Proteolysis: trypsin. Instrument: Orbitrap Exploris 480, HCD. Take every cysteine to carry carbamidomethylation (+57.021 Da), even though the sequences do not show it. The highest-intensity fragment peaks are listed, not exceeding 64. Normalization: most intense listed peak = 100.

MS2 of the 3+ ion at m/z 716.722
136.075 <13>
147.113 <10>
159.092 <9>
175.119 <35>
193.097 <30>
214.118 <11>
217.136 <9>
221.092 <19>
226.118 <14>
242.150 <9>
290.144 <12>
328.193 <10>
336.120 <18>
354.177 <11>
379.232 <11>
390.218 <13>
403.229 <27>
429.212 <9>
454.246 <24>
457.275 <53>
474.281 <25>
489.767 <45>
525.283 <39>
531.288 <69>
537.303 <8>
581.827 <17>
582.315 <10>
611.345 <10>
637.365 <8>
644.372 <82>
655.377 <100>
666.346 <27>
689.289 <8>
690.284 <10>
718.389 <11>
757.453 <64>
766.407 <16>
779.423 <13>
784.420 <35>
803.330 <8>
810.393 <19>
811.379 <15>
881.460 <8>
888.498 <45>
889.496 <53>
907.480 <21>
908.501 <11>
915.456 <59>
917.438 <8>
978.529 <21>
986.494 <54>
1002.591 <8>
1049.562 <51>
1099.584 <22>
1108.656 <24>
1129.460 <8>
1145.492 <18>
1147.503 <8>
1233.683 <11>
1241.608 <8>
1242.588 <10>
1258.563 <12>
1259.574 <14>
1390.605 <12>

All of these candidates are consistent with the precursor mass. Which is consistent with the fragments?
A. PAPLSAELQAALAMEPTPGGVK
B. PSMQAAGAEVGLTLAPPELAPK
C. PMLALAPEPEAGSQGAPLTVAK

The answer is A. Ion types: b and y; matched: 16 for A, 1 for B and 1 for C.

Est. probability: 0.90
Marked peaks: 147.113 is y1; 457.275 is y5; 655.377 is y7; 328.193 is y7++; 784.420 is y8; 915.456 is y9; 986.494 is y10; 1099.584 is y11; 379.232 is b4; 537.303 is b6; 666.346 is b7; 779.423 is b8; 907.480 is b9; 978.529 is b10; 1049.562 is b11; 1233.683 is b13; 637.365 is y7-H2O; 766.407 is y8-H2O; 214.118 is internal GGV